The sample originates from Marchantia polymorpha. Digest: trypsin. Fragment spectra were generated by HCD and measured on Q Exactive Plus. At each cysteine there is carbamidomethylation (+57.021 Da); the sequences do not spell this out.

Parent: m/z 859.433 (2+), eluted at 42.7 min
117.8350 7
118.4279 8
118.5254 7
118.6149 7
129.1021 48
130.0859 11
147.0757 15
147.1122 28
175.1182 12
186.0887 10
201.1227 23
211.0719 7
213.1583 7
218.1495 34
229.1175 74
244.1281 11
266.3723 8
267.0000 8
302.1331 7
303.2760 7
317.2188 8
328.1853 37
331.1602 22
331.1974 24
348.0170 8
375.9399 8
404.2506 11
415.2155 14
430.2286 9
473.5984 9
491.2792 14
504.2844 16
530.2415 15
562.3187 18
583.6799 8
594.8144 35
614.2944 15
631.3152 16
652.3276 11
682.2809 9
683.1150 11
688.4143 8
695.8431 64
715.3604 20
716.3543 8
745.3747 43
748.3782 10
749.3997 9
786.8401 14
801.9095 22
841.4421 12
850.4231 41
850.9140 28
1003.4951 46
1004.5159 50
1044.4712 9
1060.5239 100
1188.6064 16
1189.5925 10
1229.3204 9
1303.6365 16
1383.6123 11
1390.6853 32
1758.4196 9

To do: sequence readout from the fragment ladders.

The precursor is at m/z 859.433, its charge is 2+, and its neutral mass is 1716.851 Da.

Reading the y ions from the C-terminus, with water plus a proton (19.018) as the start:
y1 147.1122: +128.0944 = K
y2 218.1495: +71.0373 = A
y3 317.2188: +99.0693 = V
y4 404.2506: +87.0318 = S
y5 491.2792: +87.0286 = S
y6 562.3187: +71.0395 = A
y? 748.3782: +186.0595 = a mass that would fit W, or A + D, or E + G
y? 1003.4951: +255.1169 = a gap (residues unknown)
y? 1060.5239: +57.0288 = G
y? 1188.6064: +128.0825 = K
y? 1303.6365: +115.0301 = D
y? 1390.6853: +87.0488 = S
Intact peptide (MH+) less the final y ion: 327.17 = a gap (residues unknown)

b ladder as read from the N-terminus, with a proton (1.007) as the base:
b2 229.1175: +228.1102 = a mass that would fit D + L/I, or E + V, or M + P
b3 328.1853: +99.0678 = V
b4 415.2155: +87.0302 = S
b5 530.2415: +115.0260 = D
b7 715.3604: +185.1189 = a mass that would fit G + K

What the steps support is [228.1102 Da]VSDKG[255.1169 Da][186.0595 Da]ASSVAK; they leave the rest open.

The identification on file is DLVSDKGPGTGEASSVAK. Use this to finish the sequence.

- DL: calculated 228.111, observed 228.1102
- PGT: calculated 255.122, observed 255.1169
- GE: calculated 186.064, observed 186.0595
The peptide's calculated mass is 1716.853 Da.

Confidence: 99%
Ions assigned: 147.1122 = y1; 218.1495 = y2; 317.2188 = y3; 404.2506 = y4; 491.2792 = y5; 562.3187 = y6; 748.3782 = y8; 1003.4951 = y11; 1060.5239 = y12; 1188.6064 = y13; 594.8144 = y13++; 1303.6365 = y14; 652.3276 = y14++; 1390.6853 = y15; 695.8431 = y15++; 745.3747 = y16++; 801.9095 = y17++; 229.1175 = b2; 328.1853 = b3; 415.2155 = b4; 530.2415 = b5; 715.3604 = b7; 614.2944 = b13++; 129.1021 = y1-H2O; 130.0859 = y1-NH3; 1383.6123 = b15-H2O; 201.1227 = a2; 850.4231 = p-H2O++; 850.9140 = p-NH3++; 213.1583 = int LV; 244.1281 = int DK; 302.1331 = int VSD; 331.1602 = int SDK; 430.2286 = int VSDK